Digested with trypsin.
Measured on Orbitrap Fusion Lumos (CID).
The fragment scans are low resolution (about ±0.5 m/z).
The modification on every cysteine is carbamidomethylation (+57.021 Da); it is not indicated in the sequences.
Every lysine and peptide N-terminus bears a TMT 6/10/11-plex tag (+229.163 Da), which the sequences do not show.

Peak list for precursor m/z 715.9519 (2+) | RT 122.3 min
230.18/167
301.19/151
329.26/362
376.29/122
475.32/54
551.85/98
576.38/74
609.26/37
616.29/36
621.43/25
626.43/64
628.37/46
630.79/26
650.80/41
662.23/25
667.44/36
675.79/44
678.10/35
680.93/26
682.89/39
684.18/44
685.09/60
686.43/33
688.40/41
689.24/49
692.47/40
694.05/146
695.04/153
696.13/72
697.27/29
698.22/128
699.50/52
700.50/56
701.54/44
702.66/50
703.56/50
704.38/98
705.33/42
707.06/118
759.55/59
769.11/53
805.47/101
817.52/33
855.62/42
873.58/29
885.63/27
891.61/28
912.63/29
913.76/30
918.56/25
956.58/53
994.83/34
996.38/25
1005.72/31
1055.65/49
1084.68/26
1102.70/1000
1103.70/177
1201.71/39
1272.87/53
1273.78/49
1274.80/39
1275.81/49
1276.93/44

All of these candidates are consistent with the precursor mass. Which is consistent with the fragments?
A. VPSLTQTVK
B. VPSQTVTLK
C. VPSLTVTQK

Answer: A

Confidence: 99%
Assigned peaks: 1102.70 y8 | 329.26 b1 | 1103.70 y8 iso1 | 301.19 a1 | 376.29 y1 | 707.06 p-H2O++ | 805.47 y5 | 704.38 y4 | 551.85 y8++ | 576.38 y3 | 626.43 b4 | 475.32 y2 | 956.58 b7 | 699.50 a5 | 1055.65 b8 | 705.33 y4 iso1 | 855.62 b6 | 686.43 y4-H2O | 1005.72 y7 | 1084.68 y8-H2O | 918.56 y6